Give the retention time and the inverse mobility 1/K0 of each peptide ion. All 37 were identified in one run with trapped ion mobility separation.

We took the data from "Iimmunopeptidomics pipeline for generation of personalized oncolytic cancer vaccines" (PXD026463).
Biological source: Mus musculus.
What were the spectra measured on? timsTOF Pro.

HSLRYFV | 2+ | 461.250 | 17.2 min | 0.843
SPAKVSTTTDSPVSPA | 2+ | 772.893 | 13.0 min | 1.047
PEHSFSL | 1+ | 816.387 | 16.0 min | 1.060
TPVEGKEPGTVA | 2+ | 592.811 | 11.2 min | 0.942
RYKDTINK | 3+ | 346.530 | 9.1 min | 0.675
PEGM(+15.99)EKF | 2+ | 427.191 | 12.4 min | 0.774
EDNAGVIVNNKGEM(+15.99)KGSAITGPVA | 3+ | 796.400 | 15.9 min | 0.949
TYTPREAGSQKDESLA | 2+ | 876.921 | 11.2 min | 1.108
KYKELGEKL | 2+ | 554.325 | 9.7 min | 0.906
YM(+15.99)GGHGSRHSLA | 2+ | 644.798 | 3.7 min | 0.956
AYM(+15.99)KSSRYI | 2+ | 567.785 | 9.2 min | 0.926
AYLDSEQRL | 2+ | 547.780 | 15.4 min | 0.901
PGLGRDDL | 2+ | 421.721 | 16.0 min | 0.795
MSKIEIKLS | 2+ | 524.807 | 15.8 min | 0.888
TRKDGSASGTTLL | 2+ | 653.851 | 11.3 min | 0.984
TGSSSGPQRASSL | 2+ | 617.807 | 9.4 min | 0.922
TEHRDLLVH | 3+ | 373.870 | 9.2 min | 0.742
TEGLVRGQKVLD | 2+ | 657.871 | 12.9 min | 1.005
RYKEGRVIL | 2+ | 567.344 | 10.1 min | 0.930
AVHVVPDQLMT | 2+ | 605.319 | 19.8 min | 0.941
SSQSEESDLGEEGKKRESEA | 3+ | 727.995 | 9.8 min | 0.961
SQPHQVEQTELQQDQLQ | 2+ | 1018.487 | 14.7 min | 1.195
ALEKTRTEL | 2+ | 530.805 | 9.9 min | 0.919
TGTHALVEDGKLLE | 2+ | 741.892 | 16.9 min | 1.047
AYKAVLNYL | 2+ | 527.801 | 21.4 min | 0.877
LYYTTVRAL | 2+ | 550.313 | 19.4 min | 0.920
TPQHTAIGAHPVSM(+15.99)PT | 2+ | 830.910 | 10.9 min | 1.085
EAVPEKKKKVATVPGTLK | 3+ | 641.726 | 11.0 min | 0.949
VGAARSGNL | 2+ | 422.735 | 3.1 min | 0.759
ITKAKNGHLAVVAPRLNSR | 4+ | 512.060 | 10.4 min | 0.903
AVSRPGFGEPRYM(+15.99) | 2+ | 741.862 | 13.1 min | 1.047
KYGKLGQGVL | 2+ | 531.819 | 13.0 min | 0.904
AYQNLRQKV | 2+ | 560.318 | 9.8 min | 0.935
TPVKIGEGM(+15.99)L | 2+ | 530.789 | 16.1 min | 0.880
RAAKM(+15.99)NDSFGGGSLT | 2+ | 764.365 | 11.0 min | 1.050
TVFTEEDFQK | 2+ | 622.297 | 17.1 min | 0.916
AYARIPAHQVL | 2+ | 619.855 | 14.3 min | 1.004